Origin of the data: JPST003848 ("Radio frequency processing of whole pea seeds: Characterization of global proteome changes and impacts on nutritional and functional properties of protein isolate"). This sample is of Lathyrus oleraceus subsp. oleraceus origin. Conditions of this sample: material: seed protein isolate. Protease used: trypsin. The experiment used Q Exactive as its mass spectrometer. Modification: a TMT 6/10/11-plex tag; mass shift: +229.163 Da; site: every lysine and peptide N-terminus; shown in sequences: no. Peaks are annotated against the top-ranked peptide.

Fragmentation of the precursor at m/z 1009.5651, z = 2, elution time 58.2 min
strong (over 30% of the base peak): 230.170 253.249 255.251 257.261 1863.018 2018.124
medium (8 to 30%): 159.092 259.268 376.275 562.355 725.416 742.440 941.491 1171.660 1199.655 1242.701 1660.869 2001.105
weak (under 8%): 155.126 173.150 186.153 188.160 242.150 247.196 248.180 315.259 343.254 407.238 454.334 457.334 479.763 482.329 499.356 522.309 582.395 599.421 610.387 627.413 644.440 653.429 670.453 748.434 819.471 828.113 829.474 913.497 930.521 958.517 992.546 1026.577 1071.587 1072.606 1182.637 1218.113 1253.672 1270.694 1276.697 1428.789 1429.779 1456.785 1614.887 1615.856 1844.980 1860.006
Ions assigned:
376.275 → y1
562.355 → y2
748.434 → y3
819.471 → y4
1276.697 → y8
343.254 → b1
499.356 → b2
627.413 → b3
742.440 → b4
829.474 → b5
958.517 → b6
479.763 → b6++
1199.655 → b8
1270.694 → b9
1456.785 → b10
482.329 → b2-NH3
610.387 → b3-NH3
725.416 → b4-NH3
941.491 → b6-NH3
1182.637 → b8-NH3
1253.672 → b9-NH3
315.259 → a1
599.421 → a3
930.521 → a6
1171.660 → a8
1242.701 → a9
2018.124 → prec
159.092 → imm W
230.170 → whole tag
Top hit: LRQDSELQAWWK, confident
Mods: only the fixed ones
Precursor mass error: +0.3 ppm
Bond coverage: 10 of 11
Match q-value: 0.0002
Order not fixed by the main ion series: L7-Q8